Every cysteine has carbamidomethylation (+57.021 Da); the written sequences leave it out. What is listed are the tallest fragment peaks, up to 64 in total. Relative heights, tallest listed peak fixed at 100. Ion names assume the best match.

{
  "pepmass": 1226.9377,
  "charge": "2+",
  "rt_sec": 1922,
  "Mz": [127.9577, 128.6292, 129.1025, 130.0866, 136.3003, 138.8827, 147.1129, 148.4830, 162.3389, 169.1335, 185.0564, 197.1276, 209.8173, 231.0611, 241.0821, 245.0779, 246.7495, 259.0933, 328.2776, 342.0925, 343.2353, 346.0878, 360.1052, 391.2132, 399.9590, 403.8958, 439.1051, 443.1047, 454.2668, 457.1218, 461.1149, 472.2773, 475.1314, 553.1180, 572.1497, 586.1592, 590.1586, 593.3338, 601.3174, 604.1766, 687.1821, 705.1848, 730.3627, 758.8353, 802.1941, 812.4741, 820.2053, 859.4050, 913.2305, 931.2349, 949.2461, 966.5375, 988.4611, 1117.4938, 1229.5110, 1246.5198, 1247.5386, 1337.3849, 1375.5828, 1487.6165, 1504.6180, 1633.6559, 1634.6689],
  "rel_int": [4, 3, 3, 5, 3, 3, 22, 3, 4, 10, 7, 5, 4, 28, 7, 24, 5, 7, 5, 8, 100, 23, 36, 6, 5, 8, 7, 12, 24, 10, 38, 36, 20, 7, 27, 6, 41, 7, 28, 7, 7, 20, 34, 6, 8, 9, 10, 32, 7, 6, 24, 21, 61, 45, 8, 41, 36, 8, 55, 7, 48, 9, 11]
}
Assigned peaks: 147.11 [y1+], 343.24 [y3+], 472.28 [y4+], 601.32 [y5+], 730.36 [y6+], 859.41 [y7+], 1117.49 [y9+], 1375.58 [y11+], 1504.62 [y12+], 1633.66 [y13+], 231.06 [b2+], 346.09 [b3+], 461.11 [b4+], 590.16 [b5+], 705.18 [b6+], 820.21 [b7+], 949.25 [b8+], 129.10 [y1-H2O+], 130.09 [y1-NH3+], 454.27 [y4-H2O+], 1229.51 [y10-NH3+], 443.10 [b4-H2O+], 572.15 [b5-H2O+], 802.19 [b7-H2O+], 169.13 [int(PV-CO)], 197.13 [int(PV)], 241.08 [int(EE-H2O)], 245.08 [int(DE)], 259.09 [int(EE)], 342.09 [int(DDE-H2O)], 360.11 [int(DDE)], 475.13 [int(DDDE)], 1634.67 [y13+ 13C]
Rank 1: DDDDEDDEEEEEEEEEEPVK (99%)
Mods: none
Chemical formula: C95H137N21O55
Mass error: +1.6 ppm
Intensity explained: 72%
From protein: Nucleolin (NCL, P19338)
Position in protein: 255-274
Neutral mass: 2451.861 Da
Residues whose order the peaks leave open: P18-V19

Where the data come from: Species: Homo sapiens. Fragment ions were generated by HCD.